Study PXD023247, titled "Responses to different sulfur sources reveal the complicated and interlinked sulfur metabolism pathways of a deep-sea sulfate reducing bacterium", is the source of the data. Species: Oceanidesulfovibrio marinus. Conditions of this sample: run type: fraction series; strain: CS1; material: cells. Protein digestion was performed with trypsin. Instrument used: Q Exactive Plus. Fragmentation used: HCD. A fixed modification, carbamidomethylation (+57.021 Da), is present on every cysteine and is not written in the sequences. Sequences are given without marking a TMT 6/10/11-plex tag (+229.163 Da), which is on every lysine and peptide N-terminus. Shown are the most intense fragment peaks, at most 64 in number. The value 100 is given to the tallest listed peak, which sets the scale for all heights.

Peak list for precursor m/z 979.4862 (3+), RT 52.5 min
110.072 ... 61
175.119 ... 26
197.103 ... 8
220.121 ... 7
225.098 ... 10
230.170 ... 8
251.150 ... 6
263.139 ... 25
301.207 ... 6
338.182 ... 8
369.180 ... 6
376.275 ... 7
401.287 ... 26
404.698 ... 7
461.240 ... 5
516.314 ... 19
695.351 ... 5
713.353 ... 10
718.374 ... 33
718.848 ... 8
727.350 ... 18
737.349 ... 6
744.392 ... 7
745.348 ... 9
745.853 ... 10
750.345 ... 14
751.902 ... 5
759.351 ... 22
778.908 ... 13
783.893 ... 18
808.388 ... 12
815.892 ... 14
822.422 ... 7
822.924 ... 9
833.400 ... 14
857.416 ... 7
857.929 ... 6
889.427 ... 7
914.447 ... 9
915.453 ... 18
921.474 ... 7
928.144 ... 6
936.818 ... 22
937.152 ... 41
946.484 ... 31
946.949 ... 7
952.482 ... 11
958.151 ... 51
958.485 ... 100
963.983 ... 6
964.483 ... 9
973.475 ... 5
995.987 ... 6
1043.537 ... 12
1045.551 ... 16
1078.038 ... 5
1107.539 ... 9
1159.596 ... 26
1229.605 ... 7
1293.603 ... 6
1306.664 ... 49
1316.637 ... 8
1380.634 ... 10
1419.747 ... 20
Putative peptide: AM[Oxidation]M[Oxidation]AAALADGESHLFNVLDSDDLIR (confident, 99%)
Modified residues: oxidation on M2 and oxidation on M3 | Intensity explained: 73% | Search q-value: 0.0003 | Species: Oceanidesulfovibrio marinus | Stretches of unproven order: M2-A5, A8-D9, G10-E11, S20-D21
Identified fragments:
* 958.485 = parent-CH4SO+++ iso1
* 110.072 = immonium H
* 958.151 = parent-CH4SO+++
* 1306.664 = y11
* 718.374 = y6
* 946.484 = y8
* 1159.596 = y10
* 401.287 = y3
* 175.119 = y1
* 759.351 = b13++
* 1419.747 = y12
* 516.314 = y4
* 915.453 = y16++
* 1045.551 = y9
* 815.892 = b14++
* 750.345 = b13-H2O++
* 833.400 = y7
* 778.908 = y13++
* 1043.537 = b9-CH4SO
* 808.388 = b6
* 225.098 = SH internal
* 1380.634 = b12
* 822.924 = y14++ iso1
* 1107.539 = b9
* 230.170 = intact tag
* 1316.637 = b12-CH4SO
* 197.103 = SH-CO internal
* 338.182 = SHL internal
* 921.474 = b7
* 889.427 = b15++
* 1229.605 = b11-CH4SO
* 822.422 = y14++
* 744.392 = b6-CH4SO
* 1293.603 = b11
* 995.987 = b17++
* 251.150 = HL internal
* 737.349 = b5
* 301.207 = b1
* 973.475 = parent-H2O+++